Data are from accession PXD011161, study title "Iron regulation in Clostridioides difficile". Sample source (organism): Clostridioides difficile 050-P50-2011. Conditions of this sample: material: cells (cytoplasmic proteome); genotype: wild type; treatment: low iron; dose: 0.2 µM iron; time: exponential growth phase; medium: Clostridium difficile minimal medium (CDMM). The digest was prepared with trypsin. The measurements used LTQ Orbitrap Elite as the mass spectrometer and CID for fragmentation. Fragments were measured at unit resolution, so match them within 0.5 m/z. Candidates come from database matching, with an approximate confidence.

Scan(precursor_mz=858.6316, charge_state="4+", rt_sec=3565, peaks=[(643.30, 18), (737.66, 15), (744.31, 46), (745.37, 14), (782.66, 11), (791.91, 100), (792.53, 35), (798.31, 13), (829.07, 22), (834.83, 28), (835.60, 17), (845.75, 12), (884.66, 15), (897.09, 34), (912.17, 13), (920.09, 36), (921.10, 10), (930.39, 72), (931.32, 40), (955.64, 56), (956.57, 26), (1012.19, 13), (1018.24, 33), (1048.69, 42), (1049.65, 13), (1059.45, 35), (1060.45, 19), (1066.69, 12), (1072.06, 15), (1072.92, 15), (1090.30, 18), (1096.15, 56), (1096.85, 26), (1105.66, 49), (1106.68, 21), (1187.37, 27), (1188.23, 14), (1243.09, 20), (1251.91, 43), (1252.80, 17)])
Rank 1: LLHDGM(+15.99)PSTEENLKDAAAGENYEWTDM(+15.99)YAK (confidence 90%)
Modifications: oxidation on M6 and oxidation on M27
Chemical formula: C147H219N37O54S2
Precursor neutral mass: 3430.497 Da
Order taken from the database: L1-A16, G19-E20, D26-A29
Annotation: y5 643.30, b21^3+ 737.66, y6 744.31, y6 13C 745.37, b23^3+ 834.83, b16^2+ 884.66, b24^3+ 897.09, b17^2+ 920.09, y7 930.39, y7 13C 931.32, b18^2+ 955.64, b20^2+ 1048.69, y8 1059.45, y8 13C 1060.45, b29^3+ 1096.15, b21^2+ 1105.66, b22^2+ 1187.37, b23^2+ 1251.91